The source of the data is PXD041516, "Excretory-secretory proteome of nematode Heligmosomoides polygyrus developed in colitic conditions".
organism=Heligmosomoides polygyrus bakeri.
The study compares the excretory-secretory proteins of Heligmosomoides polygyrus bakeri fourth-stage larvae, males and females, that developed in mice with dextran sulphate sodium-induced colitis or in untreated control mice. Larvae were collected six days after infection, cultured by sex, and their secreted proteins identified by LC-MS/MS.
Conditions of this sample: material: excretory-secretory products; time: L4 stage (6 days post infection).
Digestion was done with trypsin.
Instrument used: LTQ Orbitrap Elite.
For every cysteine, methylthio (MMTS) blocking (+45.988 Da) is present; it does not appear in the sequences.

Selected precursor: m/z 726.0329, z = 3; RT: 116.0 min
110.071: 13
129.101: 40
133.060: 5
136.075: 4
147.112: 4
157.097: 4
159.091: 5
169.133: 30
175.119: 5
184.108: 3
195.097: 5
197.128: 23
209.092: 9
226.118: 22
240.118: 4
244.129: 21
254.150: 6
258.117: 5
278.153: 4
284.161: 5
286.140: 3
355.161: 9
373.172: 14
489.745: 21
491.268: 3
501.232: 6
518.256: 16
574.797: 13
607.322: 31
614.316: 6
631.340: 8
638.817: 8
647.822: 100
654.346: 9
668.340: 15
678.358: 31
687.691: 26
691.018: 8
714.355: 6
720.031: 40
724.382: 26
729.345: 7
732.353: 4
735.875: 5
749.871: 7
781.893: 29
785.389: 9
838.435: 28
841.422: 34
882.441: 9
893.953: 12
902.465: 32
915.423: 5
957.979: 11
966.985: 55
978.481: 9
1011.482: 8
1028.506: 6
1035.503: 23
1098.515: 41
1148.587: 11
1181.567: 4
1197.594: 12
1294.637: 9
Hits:
* DKEQIDWLLGHYAPTYAR	99%
Mods: none
Elemental formula: C100H146N26O29
Monoisotopic mass: 2175.0749 Da
Precursor error: +0.9 ppm
Explained intensity: 62%
Backbone bonds with an ion: 14 of 17
From protein: C-type lectin domain-containing protein (HPBE_LOCUS14505, A0A3P7ZD72)
Species: Heligmosomoides polygyrus
Observed mass: 2175.077 Da
Stretches of unproven order: P14-A17
Fragment ions: 175.119: y1, 607.322: y5, 678.358: y6, 841.422: y7, 978.481: y8, 489.745: y8^2, 1035.503: y9, 518.256: y9^2, 1148.587: y10, 574.797: y10^2, 631.340: y11^2, 724.382: y12^2, 781.893: y13^2, 838.435: y14^2, 902.465: y15^2, 966.985: y16^2, 687.691: y17^3, 244.129: b2, 373.172: b3, 501.232: b4, 614.316: b5, 729.345: b6, 915.423: b7, 1028.506: b8, 668.340: b11^2, 749.871: b12^2, 785.389: b13^2, 893.953: y15-17^2, 957.979: y16-18^2, 226.118: b2-18, 355.161: b3-18, 1011.482: b8-17, 720.031: precursor-18^3, 110.071: Imm-H, 136.075: Imm-Y, 159.091: Imm-W